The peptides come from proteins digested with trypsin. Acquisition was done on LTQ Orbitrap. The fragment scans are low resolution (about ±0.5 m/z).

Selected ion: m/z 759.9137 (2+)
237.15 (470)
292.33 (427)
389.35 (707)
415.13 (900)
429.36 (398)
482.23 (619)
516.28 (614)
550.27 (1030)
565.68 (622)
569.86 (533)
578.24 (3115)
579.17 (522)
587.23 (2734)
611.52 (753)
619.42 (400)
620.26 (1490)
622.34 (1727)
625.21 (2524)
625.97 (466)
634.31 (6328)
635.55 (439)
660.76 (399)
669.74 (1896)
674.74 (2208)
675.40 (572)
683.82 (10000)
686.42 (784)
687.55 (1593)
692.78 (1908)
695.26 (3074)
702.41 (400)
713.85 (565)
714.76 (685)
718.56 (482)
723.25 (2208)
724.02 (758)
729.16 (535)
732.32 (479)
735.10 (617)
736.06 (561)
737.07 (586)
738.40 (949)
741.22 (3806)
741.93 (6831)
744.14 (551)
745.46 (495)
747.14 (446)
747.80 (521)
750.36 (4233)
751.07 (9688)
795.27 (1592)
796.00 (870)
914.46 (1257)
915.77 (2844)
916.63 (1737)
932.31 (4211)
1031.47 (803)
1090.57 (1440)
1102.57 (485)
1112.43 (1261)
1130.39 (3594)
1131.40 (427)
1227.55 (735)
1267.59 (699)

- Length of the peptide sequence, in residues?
  A total of 13 residues.

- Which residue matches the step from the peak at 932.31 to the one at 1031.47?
  Gap of 99.16 observed, consistent with residue mass 99.07 for valine (V).

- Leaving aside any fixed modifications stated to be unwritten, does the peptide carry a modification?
  Yep: a heavy SILAC label on R2 and a heavy SILAC label on K13.

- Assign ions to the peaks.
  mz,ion
389.35,y3+ +HVK(+6)
587.23,y5+ +VV
702.41,y6+ +D
1090.57,y10+
1227.55,y11+ +H
695.26,y12++ +R(+6)
932.31,b8+
1031.47,b9+ +V
1130.39,b10+ +V
1267.59,b11+ +H
634.31,b11++
683.82,b12++ +V
914.46,b8-H2O+
1112.43,b10-H2O+
751.07,prec-H2O++
1131.40,b10+ iso1

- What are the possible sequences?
  - ER(+6)HPGSFDVVHVK(+6) | 99%

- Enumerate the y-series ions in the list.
  y3, y5, y6, y10, y11 and y12.

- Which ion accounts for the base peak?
  m/z 683.82 is due to b12++, that is, the first 12 residues (ERHPGSFDVVHV), charge 2+.

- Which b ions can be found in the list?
  b8, b9, b10, b11 and b12.